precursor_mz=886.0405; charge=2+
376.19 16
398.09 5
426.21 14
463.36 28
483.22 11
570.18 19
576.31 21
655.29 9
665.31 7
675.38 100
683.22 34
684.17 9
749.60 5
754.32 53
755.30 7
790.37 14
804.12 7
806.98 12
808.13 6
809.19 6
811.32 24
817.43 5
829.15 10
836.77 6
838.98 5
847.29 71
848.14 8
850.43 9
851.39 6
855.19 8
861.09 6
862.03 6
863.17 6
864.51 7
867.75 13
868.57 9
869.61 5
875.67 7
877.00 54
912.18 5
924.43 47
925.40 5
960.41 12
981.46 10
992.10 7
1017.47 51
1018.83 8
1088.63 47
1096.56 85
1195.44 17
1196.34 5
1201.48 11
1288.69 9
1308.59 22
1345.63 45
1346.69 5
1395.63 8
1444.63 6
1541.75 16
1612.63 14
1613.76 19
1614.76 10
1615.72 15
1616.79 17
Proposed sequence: (tmt)-PVGSLAGIGDVLSK(tmt)
Estimated probability: 0.99
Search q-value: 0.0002
From protein: Barrier-to-autointegration factor (Banf1, O54962)
Residues the ladder does not order: none
Fragment assignments: 376.19 = y1 | 463.36 = y2 | 576.31 = y3 | 675.38 = y4 | 790.37 = y5 | 847.29 = y6 | 960.41 = y7 | 1017.47 = y8 | 1088.63 = y9 | 1201.48 = y10 | 1288.69 = y11 | 1345.63 = y12 | 1444.63 = y13 | 426.21 = b2 | 483.22 = b3 | 570.18 = b4 | 683.22 = b5 | 754.32 = b6 | 811.32 = b7 | 924.43 = b8 | 981.46 = b9 | 1096.56 = b10 | 1195.44 = b11 | 1308.59 = b12 | 1395.63 = b13 | 665.31 = b5-H2O | 398.09 = a2 | 655.29 = a5 | 877.00 = p-H2O^2+ | 684.17 = b5 13C | 755.30 = b6 13C | 848.14 = y6 13C | 925.40 = b8 13C | 1196.34 = b11 13C | 1346.69 = y12 13C

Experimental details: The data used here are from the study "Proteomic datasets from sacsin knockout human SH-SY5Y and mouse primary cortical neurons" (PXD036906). The analysed material came from Mus musculus. Digestion of the proteins employed trypsin. MS2 fragmentation method: CID. Expect fragment mass errors of up to 0.5 m/z.